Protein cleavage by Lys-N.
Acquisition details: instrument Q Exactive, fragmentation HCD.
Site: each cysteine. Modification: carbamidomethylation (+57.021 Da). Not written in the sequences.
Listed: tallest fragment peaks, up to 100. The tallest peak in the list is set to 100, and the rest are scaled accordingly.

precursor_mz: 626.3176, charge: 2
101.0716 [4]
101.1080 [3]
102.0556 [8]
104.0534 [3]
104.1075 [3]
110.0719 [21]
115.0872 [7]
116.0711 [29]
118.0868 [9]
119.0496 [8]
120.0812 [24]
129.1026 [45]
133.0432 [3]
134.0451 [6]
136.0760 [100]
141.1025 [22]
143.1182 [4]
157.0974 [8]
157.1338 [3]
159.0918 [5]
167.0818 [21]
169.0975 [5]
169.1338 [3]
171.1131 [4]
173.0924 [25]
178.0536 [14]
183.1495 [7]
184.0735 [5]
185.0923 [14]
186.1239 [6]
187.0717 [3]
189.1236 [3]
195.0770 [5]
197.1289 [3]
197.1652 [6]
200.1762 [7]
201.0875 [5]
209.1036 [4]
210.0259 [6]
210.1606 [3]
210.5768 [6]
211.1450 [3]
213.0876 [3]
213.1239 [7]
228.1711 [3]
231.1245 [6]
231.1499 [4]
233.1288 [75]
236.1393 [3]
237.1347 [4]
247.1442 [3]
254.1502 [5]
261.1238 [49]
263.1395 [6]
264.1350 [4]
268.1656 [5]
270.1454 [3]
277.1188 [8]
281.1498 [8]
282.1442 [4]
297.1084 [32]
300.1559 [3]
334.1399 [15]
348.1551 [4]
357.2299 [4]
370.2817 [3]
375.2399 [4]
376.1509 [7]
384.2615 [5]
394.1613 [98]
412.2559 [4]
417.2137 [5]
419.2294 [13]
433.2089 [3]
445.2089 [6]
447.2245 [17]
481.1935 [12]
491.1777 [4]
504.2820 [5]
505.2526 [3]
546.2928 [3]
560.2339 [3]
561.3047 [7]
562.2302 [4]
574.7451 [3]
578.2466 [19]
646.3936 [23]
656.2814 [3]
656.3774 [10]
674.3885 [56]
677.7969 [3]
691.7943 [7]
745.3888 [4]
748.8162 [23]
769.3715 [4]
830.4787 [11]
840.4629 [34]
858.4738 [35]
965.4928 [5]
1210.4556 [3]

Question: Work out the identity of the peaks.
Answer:
101.1080 a1
102.0556 immonium E
120.0812 immonium F
134.0451 y1
136.0760 immonium Y
143.1182 internal GI-CO
157.0974 internal PS-CO
167.0818 internal PS-H2O
171.1131 internal GI
185.0923 internal PS
187.0717 internal EG
200.1762 a2
210.1606 b2-H2O
211.1450 b2-NH3
228.1711 b2
233.1288 internal PY-CO
247.1442 internal VF
261.1238 internal PY
264.1350 internal PSP-H2O
268.1656 internal GIP
277.1188 internal FE
282.1442 internal PSP
297.1084 y2
300.1559 internal EGI
334.1399 internal FEG
348.1551 internal SPY
357.2299 b3-H2O
375.2399 b3
376.1509 y3-H2O
394.1613 y3
433.2089 internal VFEG
445.2089 internal PSPY
447.2245 internal FEGI
481.1935 y4
504.2820 b4
560.2339 y5-H2O
561.3047 b5
578.2466 y5
646.3936 a6
656.3774 b6-H2O
674.3885 b6
830.4787 a8
840.4629 b8-H2O
858.4738 b8

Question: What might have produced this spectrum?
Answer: KVFEGIPSPYD
How sure: confident, 99%
Could also be: none found

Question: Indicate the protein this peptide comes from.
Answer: Large ribosomal subunit protein uL13 (A0A1I8IJI0), residues 279 to 289; the same sequence is also encoded elsewhere (other genes: 4).